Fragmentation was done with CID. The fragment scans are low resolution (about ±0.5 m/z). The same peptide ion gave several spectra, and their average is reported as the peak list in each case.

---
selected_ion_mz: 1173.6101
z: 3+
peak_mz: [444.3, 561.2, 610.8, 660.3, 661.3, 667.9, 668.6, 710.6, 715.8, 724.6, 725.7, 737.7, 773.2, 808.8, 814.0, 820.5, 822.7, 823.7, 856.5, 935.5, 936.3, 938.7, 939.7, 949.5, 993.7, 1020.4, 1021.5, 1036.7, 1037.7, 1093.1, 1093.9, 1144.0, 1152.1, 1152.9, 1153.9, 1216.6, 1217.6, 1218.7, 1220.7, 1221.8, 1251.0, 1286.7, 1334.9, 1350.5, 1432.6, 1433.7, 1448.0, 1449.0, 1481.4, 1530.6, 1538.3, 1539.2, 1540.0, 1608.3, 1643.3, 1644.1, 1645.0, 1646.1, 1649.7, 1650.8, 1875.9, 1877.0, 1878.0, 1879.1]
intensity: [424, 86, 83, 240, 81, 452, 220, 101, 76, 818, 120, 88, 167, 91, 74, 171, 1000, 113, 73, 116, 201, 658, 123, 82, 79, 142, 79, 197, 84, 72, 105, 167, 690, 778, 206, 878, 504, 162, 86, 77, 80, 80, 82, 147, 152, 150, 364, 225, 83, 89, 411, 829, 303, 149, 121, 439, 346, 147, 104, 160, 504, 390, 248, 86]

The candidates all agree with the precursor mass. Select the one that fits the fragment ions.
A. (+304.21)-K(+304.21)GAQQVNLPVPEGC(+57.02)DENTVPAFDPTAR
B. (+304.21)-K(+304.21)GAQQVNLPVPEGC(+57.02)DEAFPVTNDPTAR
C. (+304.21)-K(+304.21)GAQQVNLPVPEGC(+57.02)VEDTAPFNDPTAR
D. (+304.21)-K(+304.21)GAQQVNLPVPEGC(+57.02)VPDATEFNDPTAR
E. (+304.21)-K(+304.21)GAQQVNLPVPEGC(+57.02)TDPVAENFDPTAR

E fits best. Counting the matched b and y ions gives 21 for A, 21 for B, 24 for C, 25 for D and 27 for E.

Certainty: very high
Matched peaks: b10^2 822.7 | y11 1216.6 | b8^2 724.6 | b16^2 1152.1 | y17^2 938.7 | y11 13C 1217.6 | y17 1875.9 | b7^2 667.9 | b10 1644.1 | y4 444.3 | b23^2 1538.3 | y17 13C 1877.0 | b8 1448.0 | b10 13C 1645.0 | b8 13C 1449.0 | y19^2 1036.7 | y7 820.5 | b9^2 773.2 | y13 1432.6 | y13 13C 1433.7 | b20^2 1350.5 | y9 1020.4 | b12^2 935.5 | y15 1649.7 | b1 737.7 | b6 1220.7 | y8 949.5 | b7 1334.9 | b4 993.7 | y9 13C 1021.5 | b6 13C 1221.8 | y20^2 1093.1